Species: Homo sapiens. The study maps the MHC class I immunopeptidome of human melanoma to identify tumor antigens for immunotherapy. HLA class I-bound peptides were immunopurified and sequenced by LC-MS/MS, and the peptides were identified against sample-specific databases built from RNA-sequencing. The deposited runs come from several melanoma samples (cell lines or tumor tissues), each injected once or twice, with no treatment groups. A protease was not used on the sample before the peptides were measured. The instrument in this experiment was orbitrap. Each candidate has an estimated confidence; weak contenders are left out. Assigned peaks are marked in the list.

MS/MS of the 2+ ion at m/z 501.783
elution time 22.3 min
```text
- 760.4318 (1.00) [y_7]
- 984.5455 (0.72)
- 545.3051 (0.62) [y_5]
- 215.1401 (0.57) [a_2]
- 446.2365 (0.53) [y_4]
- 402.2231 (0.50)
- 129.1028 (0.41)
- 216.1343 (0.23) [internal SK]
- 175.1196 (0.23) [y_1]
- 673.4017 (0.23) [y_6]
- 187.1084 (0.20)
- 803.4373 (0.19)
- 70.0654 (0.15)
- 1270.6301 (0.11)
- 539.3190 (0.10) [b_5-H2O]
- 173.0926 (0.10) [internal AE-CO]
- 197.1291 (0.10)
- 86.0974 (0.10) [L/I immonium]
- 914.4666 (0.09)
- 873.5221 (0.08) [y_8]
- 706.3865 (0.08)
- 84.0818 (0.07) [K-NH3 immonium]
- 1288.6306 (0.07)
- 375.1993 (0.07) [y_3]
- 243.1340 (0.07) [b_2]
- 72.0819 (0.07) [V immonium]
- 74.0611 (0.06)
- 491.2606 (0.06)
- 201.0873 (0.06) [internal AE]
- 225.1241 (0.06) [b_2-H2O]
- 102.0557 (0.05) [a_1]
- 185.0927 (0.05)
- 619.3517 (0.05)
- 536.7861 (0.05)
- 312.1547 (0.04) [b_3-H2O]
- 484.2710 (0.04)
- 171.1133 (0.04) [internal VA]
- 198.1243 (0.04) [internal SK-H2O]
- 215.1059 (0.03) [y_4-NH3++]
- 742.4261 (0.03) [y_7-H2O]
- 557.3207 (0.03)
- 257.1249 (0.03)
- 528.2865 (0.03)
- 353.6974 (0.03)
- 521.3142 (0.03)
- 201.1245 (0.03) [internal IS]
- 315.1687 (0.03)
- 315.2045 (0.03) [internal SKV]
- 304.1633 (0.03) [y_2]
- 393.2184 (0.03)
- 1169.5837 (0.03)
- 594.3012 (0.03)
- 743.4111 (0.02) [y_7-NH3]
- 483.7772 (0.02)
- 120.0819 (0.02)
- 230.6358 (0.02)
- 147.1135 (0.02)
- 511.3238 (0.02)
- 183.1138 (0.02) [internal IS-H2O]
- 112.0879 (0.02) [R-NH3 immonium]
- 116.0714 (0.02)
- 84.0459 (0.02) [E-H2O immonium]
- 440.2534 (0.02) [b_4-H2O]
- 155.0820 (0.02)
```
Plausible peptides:
1. EISKVAAER (99%)
PTMs: none
Elemental formula: C42H75N13O15
Monoisotopic mass: 1001.5506 Da
Bonds covered: 8 of 8
Precursor neutral mass: 1001.551 Da
Order not fixed by the main ion series: none